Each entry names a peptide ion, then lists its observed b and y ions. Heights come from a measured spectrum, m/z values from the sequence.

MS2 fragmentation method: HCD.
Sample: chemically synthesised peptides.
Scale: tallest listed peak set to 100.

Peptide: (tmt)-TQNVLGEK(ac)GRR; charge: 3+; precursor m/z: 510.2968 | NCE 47
```text
[175.119:50] = y1,
[194.624:1] = y3 2+,
[279.677:11] = y4 2+,
[331.218:25] = b1,
[372.709:4] = y6 2+,
[388.242:3] = y3,
[429.251:3] = y7 2+,
[459.276:67] = b2,
[535.807:1] = y9 2+,
[558.347:4] = y4,
[573.319:100] = b3,
[672.388:19] = b4,
[687.390:17] = y5,
[744.411:7] = y6,
[785.472:2] = b5,
[842.493:7] = b6,
[857.495:2] = y7,
[1198.663:1] = y10
```

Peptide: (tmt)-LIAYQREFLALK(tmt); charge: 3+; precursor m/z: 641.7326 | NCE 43
```text
[343.254:76] = b1,
[376.276:69] = y1,
[456.338:61] = b2,
[487.803:10] = b6 2+,
[489.360:48] = y2,
[527.375:100] = b3,
[552.324:8] = b7 2+,
[553.350:3] = y7 2+,
[560.397:60] = y3,
[625.858:8] = b8 2+,
[673.481:25] = y4,
[682.400:8] = b9 2+,
[690.439:43] = b4,
[717.919:8] = b10 2+,
[734.430:7] = y10 2+,
[774.461:4] = b11 2+,
[790.972:8] = y11 2+,
[818.497:22] = b5,
[820.549:17] = y5,
[949.592:12] = y6,
[974.598:2] = b6,
[1103.641:2] = b7,
[1250.709:4] = b8,
[1363.794:6] = b9,
[1434.831:3] = b10,
[1467.852:2] = y10,
[1580.936:2] = y11
```

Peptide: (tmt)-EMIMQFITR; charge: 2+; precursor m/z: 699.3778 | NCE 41
```text
[175.119:72] = y1,
[276.167:15] = y2,
[359.213:61] = b1,
[389.251:6] = y3,
[490.253:72] = b2,
[536.319:10] = y4,
[603.337:100] = b3,
[664.378:8] = y5,
[734.378:66] = b4,
[795.418:16] = y6,
[862.436:66] = b5,
[908.502:11] = y7,
[1009.505:16] = b6,
[1039.543:21] = y8,
[1122.589:1] = b7
```